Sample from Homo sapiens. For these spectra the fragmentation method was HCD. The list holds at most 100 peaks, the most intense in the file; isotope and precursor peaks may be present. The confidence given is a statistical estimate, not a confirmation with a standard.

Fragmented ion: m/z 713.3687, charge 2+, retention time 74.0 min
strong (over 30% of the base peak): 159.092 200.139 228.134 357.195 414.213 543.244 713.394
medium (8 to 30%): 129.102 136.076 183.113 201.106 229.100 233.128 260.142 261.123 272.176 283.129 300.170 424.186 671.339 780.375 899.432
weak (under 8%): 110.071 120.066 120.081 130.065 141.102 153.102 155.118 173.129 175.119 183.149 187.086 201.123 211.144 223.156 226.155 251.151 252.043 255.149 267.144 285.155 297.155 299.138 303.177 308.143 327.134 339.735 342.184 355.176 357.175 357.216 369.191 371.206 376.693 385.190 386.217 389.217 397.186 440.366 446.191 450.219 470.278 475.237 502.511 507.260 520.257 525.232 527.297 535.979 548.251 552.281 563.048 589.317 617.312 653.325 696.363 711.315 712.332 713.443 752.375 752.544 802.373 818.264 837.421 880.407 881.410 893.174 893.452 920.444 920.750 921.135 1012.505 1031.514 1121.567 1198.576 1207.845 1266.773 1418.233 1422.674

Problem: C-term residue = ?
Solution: T, threonine.

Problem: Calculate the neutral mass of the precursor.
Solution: In daltons, 1424.723, from (m/z − 1.00728) × 2.

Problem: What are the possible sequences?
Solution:
#1 NIWIPMKPYYT | almost certain, 99%

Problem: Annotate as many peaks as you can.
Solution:
  120.066 y1
  136.076 Y immonium
  159.092 W immonium
  183.149 int IP-CO
  200.139 a2
  201.106 int PM-CO
  211.144 int IP
  226.155 int KP
  228.134 b2
  229.100 int PM
  233.128 int PY-CO
  260.142 int MK
  261.123 int PY
  272.176 int IW-CO
  283.129 y2
  299.138 int YY-CO
  300.170 int IW
  327.134 int YY
  342.184 int IPM
  357.195 int PMK
  386.217 a3
  389.217 int KPY
  397.186 b3-NH3
  414.213 b3
  424.186 int PYY
  446.191 y3
  450.219 y7++
  470.278 int IPMK
  520.257 int MKPY
  525.232 y4-H2O
  527.297 b4
  543.244 y4
  552.281 int KPYY
  617.312 int PMKPY
  653.325 y5-H2O
  671.339 y5
  780.375 int PMKPYY
  802.373 y6
  899.432 y7